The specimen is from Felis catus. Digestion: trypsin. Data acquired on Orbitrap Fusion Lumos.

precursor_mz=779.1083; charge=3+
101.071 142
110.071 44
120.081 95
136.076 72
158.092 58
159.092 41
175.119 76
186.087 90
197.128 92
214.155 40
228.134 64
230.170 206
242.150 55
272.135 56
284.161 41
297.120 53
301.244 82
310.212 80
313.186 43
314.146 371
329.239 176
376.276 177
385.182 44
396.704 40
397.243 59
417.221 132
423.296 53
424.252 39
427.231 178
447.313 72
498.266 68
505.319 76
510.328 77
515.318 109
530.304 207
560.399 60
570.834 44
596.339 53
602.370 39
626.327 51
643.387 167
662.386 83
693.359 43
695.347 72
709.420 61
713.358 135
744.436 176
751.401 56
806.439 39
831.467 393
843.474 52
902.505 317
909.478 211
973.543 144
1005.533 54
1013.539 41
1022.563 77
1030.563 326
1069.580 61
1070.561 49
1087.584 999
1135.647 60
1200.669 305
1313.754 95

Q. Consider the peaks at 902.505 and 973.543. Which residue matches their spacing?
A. Spacing 71.038 -> alanine (A), residue mass 71.037.

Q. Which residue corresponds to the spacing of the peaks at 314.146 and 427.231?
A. The difference is 113.085, which corresponds to leucine or isoleucine (L/I), residue mass 113.084.

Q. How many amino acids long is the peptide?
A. A total of 23 residues.

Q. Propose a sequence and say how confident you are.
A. NAQIAQSPVLLLGGAASTLLQNR
Confidence in the match: 99%

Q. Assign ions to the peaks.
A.
- 175.119: y1
- 417.221: y3
- 530.304: y4
- 643.387: y5
- 744.436: y6
- 831.467: y7
- 902.505: y8
- 973.543: y9
- 1030.563: y10
- 1087.584: y11
- 1200.669: y12
- 1313.754: y13
- 186.087: b2
- 314.146: b3
- 427.231: b4
- 498.266: b5
- 626.327: b6
- 713.358: b7
- 909.478: b9
- 1022.563: b10
- 1135.647: b11
- 272.135: y2-NH3
- 1013.539: y10-NH3
- 1069.580: y11-H2O
- 1070.561: y11-NH3
- 297.120: b3-NH3
- 695.347: b7-H2O
- 1005.533: b10-NH3
- 158.092: a2
- 197.128: PV internal
- 214.155: QI-CO internal
- 228.134: LGG internal
- 242.150: QI internal
- 284.161: SPV internal
- 310.212: PVL internal
- 313.186: AQI internal
- 397.243: SPVL internal
- 423.296: PVLL internal
- 101.071: immonium Q

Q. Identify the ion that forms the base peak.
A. For m/z 1087.584, the assignment is y11: the last 11 residues (GGAASTLLQNR), charge 1+.

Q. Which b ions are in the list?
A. b2, b3, b4, b5, b6, b7, b9, b10 and b11.

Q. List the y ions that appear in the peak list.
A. y1, y3, y4, y5, y6, y7, y8, y9, y10, y11, y12 and y13.

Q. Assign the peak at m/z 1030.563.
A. At m/z 1030.563 the ion is y10, which denotes the last 10 residues (GAASTLLQNR), charge 1+.